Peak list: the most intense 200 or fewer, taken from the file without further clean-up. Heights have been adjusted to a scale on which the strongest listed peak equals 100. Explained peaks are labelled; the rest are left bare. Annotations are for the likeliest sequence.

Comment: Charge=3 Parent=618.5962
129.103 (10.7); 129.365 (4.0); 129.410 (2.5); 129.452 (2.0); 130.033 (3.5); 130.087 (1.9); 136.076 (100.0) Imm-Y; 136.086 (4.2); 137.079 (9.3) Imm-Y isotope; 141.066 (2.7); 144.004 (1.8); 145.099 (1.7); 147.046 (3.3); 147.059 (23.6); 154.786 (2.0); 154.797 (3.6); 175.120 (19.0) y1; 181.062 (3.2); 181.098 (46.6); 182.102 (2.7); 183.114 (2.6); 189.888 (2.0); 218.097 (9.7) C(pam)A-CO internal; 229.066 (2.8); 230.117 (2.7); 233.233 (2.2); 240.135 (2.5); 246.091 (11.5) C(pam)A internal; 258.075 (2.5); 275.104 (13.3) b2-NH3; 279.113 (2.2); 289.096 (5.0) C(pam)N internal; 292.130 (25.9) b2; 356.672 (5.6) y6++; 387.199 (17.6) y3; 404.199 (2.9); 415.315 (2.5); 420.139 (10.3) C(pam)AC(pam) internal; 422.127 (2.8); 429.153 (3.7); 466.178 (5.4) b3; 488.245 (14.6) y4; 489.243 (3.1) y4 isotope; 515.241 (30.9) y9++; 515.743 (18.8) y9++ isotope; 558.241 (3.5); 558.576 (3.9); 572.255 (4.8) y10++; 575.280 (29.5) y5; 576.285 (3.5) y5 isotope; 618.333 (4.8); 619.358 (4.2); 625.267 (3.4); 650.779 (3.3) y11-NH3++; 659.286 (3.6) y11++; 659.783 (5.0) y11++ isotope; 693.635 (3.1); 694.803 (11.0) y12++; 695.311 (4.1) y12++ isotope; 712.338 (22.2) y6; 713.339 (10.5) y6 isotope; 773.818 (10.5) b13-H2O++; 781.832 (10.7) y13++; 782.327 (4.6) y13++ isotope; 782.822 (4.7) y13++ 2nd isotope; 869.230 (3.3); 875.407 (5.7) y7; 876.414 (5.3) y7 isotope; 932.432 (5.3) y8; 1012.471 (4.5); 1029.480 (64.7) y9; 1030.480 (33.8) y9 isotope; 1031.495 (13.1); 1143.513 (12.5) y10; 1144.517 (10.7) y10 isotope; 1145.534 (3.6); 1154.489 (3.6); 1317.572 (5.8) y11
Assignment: YQC(pam)AC(pam)NPGYHSTPDR
Confidence in the match: 99%
Calculated monoisotopic mass: 1852.7621 Da | Precursor mass error: +2.5 ppm | Backbone bonds with an ion: 12 of 14 | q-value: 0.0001 | Protein: Fibrillin-1 (FBN1, P35555) | Position in protein: 1178-1192 | Neutral mass: 1852.767 Da | Order not shown by the fragments: Y1-Q2, P13-D14

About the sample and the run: Species: Homo sapiens. Enzyme: trypsin. Instrument and fragmentation method: Q Exactive HF, HCD.